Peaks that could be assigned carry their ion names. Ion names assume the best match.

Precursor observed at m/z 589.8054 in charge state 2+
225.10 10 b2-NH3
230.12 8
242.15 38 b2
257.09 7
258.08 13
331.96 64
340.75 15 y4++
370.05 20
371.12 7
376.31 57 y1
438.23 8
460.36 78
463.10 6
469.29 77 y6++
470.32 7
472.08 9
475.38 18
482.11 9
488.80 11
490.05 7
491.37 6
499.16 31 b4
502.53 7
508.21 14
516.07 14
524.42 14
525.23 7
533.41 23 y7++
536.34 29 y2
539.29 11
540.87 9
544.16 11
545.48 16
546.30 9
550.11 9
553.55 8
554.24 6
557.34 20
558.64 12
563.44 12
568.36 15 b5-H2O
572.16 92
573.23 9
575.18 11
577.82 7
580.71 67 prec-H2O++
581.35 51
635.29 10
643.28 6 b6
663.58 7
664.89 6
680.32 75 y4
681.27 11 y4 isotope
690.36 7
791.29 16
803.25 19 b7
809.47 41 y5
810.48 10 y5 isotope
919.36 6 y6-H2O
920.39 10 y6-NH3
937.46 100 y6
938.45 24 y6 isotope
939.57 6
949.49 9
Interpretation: IQQESGC[+57.0215]K[+229.1629] [0.99]
Modifications: carbamidomethylation on C7 and a TMT 6/10/11-plex tag on K8
Calculated mass: 1177.5964 Da
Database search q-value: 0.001
Taxon: Homo sapiens
Neutral mass: 1177.596 Da
Order not shown by the fragments: S5-G6

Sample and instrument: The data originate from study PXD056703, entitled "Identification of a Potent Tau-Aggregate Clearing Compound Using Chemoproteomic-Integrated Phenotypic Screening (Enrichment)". Organism(s): Homo sapiens. Conditions of this sample: strain: SH-SY5Y; material: cell lysate; extract: streptavidin enrichment of probe-labelled proteins. The digest was prepared with trypsin. Fragmentation by CID; spectra measured on Orbitrap Fusion Lumos. The fragment scans are low resolution (about ±0.5 m/z).